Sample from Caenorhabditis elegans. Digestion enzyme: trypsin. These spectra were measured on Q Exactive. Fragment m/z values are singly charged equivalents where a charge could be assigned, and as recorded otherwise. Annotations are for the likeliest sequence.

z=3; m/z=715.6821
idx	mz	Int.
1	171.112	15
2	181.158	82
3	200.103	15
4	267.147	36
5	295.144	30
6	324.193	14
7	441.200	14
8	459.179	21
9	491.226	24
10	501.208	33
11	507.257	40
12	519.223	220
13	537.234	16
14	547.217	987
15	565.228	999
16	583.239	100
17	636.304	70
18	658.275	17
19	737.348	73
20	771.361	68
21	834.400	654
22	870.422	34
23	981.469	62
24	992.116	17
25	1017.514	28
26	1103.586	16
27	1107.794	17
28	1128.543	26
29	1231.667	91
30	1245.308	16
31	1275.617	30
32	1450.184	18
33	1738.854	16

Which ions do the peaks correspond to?
507.257 = y4; 636.304 = y5; 737.348 = y6; 834.400 = y7; 981.469 = y8; 1128.543 = y9; 1275.617 = y10; 200.103 = b2; 658.275 = b6; 771.361 = b7; 870.422 = b8; 1017.514 = b9; 459.179 = int. QDSQ

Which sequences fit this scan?
1. AQDSQQLVFFFPTESC[Carbamidomethyl]LK: 99%

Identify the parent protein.
Endo/exonuclease/phosphatase domain-containing protein (CELE_T08B6.4, O44527), residues 408 to 425.

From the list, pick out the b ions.
b2, b6, b7, b8 and b9.

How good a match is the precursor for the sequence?
m/z calculated: 715.6822. Resulting error: -0.2 ppm.